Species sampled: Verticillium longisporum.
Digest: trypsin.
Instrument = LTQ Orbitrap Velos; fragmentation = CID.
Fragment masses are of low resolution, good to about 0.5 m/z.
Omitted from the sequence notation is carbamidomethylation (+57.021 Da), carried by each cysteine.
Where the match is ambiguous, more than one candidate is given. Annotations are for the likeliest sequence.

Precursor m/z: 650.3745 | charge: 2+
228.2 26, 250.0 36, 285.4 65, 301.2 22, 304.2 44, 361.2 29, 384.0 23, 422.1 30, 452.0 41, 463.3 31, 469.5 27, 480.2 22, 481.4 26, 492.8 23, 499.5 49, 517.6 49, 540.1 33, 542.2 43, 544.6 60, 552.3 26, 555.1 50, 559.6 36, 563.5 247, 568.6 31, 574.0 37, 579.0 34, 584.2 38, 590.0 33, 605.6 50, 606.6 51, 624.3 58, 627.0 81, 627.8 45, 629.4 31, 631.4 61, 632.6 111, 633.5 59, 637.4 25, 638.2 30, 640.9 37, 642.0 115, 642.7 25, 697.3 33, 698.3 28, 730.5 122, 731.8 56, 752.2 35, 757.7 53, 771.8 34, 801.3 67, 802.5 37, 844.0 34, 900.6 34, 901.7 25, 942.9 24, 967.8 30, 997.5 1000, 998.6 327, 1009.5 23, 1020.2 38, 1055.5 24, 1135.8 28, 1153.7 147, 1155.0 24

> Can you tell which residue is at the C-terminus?
Lysine (K)

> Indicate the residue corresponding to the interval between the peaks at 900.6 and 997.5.
The spacing of 96.9 matches proline (P), whose residue mass is 97.1.

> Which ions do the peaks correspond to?
ion	m/z
y5	544.6
y6	730.5
y8	900.6
y9	997.5
y10(2+)	563.5
b11	1153.7
b5-H2O	481.4
b6-H2O	552.3
b11-H2O	1135.8
y8 M+1	901.7
y9 M+1	998.6

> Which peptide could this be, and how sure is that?
SSKPVAWNLAVK (high, 99%)

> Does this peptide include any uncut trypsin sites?
None present.

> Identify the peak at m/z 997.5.
m/z 997.5 is labelled y9, which refers to the last 9 residues (PVAWNLAVK), charge 1+.